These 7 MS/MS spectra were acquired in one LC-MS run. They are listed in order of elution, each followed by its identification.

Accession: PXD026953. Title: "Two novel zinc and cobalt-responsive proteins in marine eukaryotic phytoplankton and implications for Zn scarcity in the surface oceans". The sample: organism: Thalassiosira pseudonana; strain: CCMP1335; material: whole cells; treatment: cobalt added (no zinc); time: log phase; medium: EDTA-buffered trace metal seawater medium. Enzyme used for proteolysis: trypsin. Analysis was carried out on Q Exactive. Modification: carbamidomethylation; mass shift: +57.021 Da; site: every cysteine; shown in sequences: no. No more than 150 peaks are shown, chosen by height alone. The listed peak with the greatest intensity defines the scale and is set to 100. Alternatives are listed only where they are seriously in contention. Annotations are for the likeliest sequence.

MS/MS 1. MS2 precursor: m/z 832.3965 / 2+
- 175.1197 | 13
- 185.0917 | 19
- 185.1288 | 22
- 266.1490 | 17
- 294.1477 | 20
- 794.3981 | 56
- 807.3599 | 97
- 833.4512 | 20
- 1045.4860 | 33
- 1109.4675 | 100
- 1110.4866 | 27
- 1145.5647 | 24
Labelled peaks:
y2+	294.1477
y7+	807.3599
y11+	1109.4675
b2+	185.1288
y11-CH4SO+	1045.4860
internal SP	185.0917
Leading candidate: LASPSVGSSAPDDSVM(ox)K
Confidence: probable
Lower-ranked matches: none
Formula: C68H114N18O28S | Backbone bonds with an ion: 4 of 16 | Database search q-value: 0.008 | Precursor neutral mass: 1662.778 Da | Residues the ladder does not order: L1-A2, S3-V6, G7-A10, P11-V15, M16-K17

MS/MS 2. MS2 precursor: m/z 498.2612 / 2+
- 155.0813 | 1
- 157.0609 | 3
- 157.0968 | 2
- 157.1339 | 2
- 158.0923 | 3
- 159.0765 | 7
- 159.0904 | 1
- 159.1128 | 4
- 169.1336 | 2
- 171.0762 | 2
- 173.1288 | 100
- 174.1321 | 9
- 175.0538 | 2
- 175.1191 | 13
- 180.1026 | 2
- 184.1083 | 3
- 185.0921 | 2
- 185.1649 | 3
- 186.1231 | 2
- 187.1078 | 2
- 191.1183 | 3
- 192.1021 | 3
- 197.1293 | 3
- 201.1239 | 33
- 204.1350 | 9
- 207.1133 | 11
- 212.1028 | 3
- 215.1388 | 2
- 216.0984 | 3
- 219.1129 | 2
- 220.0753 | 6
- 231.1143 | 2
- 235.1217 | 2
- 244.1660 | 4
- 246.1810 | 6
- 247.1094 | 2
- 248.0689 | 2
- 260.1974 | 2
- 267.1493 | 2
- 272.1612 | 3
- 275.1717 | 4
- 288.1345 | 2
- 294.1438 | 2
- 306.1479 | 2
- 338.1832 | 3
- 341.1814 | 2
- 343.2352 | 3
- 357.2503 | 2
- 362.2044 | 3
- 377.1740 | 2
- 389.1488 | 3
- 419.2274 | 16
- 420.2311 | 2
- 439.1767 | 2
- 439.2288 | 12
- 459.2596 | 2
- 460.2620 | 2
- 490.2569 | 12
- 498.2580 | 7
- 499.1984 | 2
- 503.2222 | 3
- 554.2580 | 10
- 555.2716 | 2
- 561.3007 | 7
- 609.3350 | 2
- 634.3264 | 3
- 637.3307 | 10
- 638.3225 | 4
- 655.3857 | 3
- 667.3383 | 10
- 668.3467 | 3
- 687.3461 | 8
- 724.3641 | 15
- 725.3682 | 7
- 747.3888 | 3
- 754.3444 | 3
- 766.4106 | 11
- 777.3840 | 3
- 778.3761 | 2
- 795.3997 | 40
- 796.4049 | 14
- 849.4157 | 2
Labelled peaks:
y2+	204.1350
y3+	275.1717
y4+	362.2044
y5+	419.2274
y6+	490.2569
y7+	637.3307
y8+	724.3641
y9+	795.3997
b2+	201.1239
b3+	272.1612
b7+	634.3264
b10+	849.4157
y2-H2O+	186.1231
y2-NH3+	187.1078
y9-H2O+	777.3840
y9-NH3+	778.3761
b4-H2O+	341.1814
a2+	173.1288
a3+	244.1660
internal AS	159.0765
internal FA-CO	191.1183
internal AGS	216.0984
internal FA	219.1129
internal ASF-H2O	288.1345
internal ASF	306.1479
a2+ M+1	174.1321
y5+ M+1	420.2311
y8+ M+1	725.3682
y9+ M+1	796.4049
Leading candidate: SIASFAGSAGK
Confidence: confident
Lower-ranked matches: none
Formula: C43H70N12O15 | Backbone bonds with an ion: 9 of 10 | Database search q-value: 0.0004 | Precursor neutral mass: 994.508 Da | Residues the ladder does not order: S1-I2

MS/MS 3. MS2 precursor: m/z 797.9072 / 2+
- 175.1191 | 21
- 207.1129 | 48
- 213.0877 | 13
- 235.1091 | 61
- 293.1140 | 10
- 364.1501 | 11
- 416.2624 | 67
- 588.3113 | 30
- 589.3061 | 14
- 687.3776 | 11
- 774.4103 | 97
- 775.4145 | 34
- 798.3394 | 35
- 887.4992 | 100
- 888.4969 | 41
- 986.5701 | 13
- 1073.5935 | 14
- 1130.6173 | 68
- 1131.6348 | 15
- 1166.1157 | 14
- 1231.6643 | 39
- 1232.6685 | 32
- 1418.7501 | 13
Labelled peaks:
y1+	175.1191
y4+	416.2624
y6+	588.3113
y7+	687.3776
y8+	774.4103
y9+	887.4992
y10+	986.5701
y11+	1073.5935
y12+	1130.6173
y13+	1231.6643
b2+	235.1091
b3+	364.1501
a2+	207.1129
y8+ M+1	775.4145
y9+ M+1	888.4969
y13+ M+1	1232.6685
Leading candidate: YAETGSVISVGDGIAR
Confidence: confident
Lower-ranked matches: none
Formula: C68H111N19O25 | Backbone bonds with an ion: 11 of 15 | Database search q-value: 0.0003 | Precursor neutral mass: 1593.800 Da | Residues the ladder does not order: Y1-A2, G11-D12, G13-A15

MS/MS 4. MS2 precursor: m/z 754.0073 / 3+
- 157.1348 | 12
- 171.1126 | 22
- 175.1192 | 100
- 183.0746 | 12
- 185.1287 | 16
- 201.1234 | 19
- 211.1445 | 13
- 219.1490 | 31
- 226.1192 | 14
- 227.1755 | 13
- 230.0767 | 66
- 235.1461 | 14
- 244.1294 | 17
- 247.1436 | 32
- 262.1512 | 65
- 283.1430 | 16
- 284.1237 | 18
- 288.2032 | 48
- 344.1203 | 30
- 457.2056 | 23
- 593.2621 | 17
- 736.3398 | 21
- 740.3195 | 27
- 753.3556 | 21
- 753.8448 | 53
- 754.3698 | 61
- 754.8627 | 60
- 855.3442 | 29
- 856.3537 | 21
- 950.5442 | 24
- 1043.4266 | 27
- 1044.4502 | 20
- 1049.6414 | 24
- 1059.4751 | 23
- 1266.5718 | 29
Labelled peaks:
y1+	175.1192
y2+	262.1512
y6+	740.3195
y7+	855.3442
y9+	1043.4266
b2+	171.1126
y7+ M+1	856.3537
Leading candidate: GILGYCDEPLVSTDFESDSR
Confidence: probable
Lower-ranked matches: none
Formula: C96H146N24O37S | Backbone bonds with an ion: 6 of 19 | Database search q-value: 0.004 | Precursor neutral mass: 2259.000 Da | Residues the ladder does not order: G1-I2, L3-V11, S12-T13, F15-D18

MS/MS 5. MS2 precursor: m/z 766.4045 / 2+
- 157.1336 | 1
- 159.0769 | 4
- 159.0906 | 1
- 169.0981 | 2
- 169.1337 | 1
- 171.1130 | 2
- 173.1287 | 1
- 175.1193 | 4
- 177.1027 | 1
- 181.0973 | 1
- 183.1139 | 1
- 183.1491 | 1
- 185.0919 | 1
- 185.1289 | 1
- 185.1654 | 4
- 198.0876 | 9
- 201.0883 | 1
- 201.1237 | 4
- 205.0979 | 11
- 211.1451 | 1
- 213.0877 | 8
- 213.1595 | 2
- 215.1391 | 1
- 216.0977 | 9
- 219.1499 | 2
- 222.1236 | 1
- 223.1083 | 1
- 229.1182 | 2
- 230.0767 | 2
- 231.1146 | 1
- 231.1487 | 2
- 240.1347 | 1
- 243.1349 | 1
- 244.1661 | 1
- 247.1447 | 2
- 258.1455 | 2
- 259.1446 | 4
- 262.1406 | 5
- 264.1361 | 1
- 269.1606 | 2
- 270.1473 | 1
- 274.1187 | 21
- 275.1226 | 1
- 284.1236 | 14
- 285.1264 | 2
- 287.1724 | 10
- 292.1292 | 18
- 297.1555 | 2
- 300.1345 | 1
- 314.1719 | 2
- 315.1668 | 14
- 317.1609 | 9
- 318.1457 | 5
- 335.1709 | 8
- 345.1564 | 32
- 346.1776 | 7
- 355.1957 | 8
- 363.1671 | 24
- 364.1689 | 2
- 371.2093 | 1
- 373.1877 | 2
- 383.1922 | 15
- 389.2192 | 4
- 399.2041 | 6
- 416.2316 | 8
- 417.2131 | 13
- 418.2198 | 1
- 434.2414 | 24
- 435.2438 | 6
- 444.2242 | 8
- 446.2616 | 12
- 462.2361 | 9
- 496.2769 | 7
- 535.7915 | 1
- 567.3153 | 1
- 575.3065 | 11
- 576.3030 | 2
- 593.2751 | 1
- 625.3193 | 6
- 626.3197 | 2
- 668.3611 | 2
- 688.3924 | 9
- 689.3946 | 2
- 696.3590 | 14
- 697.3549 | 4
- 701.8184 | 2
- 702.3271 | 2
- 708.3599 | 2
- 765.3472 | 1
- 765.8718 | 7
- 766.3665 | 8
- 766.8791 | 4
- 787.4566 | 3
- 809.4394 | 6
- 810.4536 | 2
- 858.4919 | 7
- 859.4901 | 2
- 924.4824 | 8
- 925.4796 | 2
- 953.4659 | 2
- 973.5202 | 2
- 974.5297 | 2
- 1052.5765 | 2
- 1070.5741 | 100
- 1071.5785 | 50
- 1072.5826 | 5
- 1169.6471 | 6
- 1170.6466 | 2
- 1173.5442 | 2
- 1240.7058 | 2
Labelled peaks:
y2+	262.1406
y4+	446.2616
y5+	575.3065
y6+	688.3924
y7+	787.4566
y8+	858.4919
y9+	973.5202
y10+	1070.5741
y10++	535.7915
y11+	1169.6471
b2+	205.0979
b3+	292.1292
b4+	363.1671
b5+	462.2361
b3-H2O+	274.1187
b4-H2O+	345.1564
b5-H2O+	444.2242
a2+	177.1027
a3+	264.1361
a4+	335.1709
a5+	434.2414
internal AL-CO	157.1336
internal SA	159.0769
internal AV	171.1130
internal PD-CO	185.0919
internal AL	185.1289
internal VI-CO	185.1654
internal GSA-H2O	198.0876
internal EA	201.0883
internal LD-CO	201.1237
internal PD	213.0877
internal VI	213.1595
internal IE-CO	215.1391
internal GSA	216.0977
internal LD	229.1182
internal SAV-H2O	240.1347
internal IE	243.1349
internal SAV	258.1455
internal PDA	284.1236
internal IEA	314.1719
internal GSAV	315.1668
internal SAVP	355.1957
internal AVPD	383.1922
internal PDAVI	496.2769
internal PDAVIE	625.3193
b3-H2O+ M+1	275.1226
internal PDA M+1	285.1264
b4+ M+1	364.1689
a5+ M+1	435.2438
internal PDAVIE M+1	626.3197
y6+ M+1	689.3946
y8+ M+1	859.4901
y9+ M+1	974.5297
y10+ M+1	1071.5785
y10+ M+2	1072.5826
y11+ M+1	1170.6466
Leading candidate: FGSAVPDAVIEALDK
Confidence: confident
Lower-ranked matches: none
Formula: C69H110N16O23 | Backbone bonds with an ion: 11 of 14 | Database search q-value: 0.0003 | Precursor neutral mass: 1530.794 Da | Residues the ladder does not order: F1-G2, A12-L13, D14-K15

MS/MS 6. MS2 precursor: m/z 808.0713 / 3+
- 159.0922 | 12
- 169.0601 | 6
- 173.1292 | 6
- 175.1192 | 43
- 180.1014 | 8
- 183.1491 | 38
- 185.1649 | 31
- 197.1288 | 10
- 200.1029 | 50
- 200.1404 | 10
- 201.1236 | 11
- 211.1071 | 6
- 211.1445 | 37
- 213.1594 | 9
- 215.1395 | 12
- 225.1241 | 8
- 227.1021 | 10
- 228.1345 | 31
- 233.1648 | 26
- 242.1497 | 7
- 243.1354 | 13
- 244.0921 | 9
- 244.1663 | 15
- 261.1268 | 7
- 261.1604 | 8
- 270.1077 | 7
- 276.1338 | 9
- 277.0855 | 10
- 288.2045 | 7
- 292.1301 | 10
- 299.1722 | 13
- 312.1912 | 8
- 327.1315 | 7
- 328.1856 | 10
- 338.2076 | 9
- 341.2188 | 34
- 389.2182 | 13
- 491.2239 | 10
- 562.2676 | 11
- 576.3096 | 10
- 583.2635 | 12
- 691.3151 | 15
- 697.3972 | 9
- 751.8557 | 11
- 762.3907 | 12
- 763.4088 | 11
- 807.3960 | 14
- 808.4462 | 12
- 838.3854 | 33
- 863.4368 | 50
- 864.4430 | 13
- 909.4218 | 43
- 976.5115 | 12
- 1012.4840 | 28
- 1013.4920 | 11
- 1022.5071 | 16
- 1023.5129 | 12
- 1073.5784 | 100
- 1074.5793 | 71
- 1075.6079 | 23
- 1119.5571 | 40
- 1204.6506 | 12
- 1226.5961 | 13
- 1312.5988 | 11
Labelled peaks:
y1+	175.1192
y2+	288.2045
y5+	576.3096
y6+	762.3907
y7+	863.4368
y8+	976.5115
y9+	1073.5784
b2+	200.1029
b4+	491.2239
internal IGG	228.1345
internal GGE	244.0921
internal PLT	312.1912
immonium W	159.0922
y7+ M+1	864.4430
y9+ M+1	1074.5793
Leading candidate: AQYQPEIGGEYLPLTWSNSLR
Confidence: probable
Lower-ranked matches: none
Formula: C110H164N28O34 | Backbone bonds with an ion: 9 of 20 | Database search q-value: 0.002 | Precursor neutral mass: 2421.192 Da | Residues the ladder does not order: A1-Q2, Y3-Q4, P5-L12, S17-S19

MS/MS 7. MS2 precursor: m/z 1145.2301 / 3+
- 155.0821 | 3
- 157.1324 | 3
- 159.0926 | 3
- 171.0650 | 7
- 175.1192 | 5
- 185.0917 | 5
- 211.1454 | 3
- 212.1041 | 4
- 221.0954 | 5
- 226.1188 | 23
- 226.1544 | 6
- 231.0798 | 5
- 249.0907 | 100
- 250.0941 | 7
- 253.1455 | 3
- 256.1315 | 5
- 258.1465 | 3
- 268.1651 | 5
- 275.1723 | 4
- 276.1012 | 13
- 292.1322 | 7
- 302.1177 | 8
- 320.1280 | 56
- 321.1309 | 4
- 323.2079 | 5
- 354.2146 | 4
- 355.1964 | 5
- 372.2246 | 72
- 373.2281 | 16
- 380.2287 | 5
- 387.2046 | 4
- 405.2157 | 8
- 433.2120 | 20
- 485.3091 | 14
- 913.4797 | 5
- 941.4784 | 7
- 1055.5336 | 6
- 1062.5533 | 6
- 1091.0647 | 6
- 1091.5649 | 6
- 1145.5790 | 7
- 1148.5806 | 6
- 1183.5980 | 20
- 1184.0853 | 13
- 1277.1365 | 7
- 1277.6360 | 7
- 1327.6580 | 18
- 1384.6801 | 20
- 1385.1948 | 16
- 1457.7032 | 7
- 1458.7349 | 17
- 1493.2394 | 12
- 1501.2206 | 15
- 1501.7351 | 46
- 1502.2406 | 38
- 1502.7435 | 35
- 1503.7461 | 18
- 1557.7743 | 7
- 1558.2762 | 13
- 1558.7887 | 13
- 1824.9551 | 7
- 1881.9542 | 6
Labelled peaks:
y2+	275.1723
y3+	372.2246
y4+	485.3091
y9+	1062.5533
y16+	1824.9551
y17+	1881.9542
y17++	941.4784
y22++	1183.5980
y26++	1457.7032
y27++	1501.2206
y28++	1557.7743
b2+	249.0907
b3+	320.1280
b4+	433.2120
y2-NH3+	258.1465
y3-H2O+	354.2146
y3-NH3+	355.1964
b2-CH4SO+	185.0917
b2-H2O+	231.0798
b3-CH4SO+	256.1315
b3-H2O+	302.1177
b20-H2O++	1055.5336
a2+	221.0954
a3+	292.1322
a4+	405.2157
internal GP	155.0821
internal LP	211.1454
internal PQ	226.1188
internal PK	226.1544
internal PPK	323.2079
internal GPPK	380.2287
immonium W	159.0926
b2+ M+1	250.0941
b3+ M+1	321.1309
y3+ M+1	373.2281
y27++ M+1	1501.7351
y27++ M+2	1502.2406
y27++ M+3	1502.7435
y28++ M+1	1558.2762
y28++ M+2	1558.7887
Leading candidate: M(ox)TAISFNTWADALNGPPKPVEDATFEELPQK
Confidence: probable
Lower-ranked matches: none
Formula: C154H233N37O50S | Backbone bonds with an ion: 11 of 30 | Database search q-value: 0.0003 | Precursor neutral mass: 3432.668 Da | Residues the ladder does not order: M1-T2, F6-W9, A10-N14, P16-D22, A23-E27, Q30-K31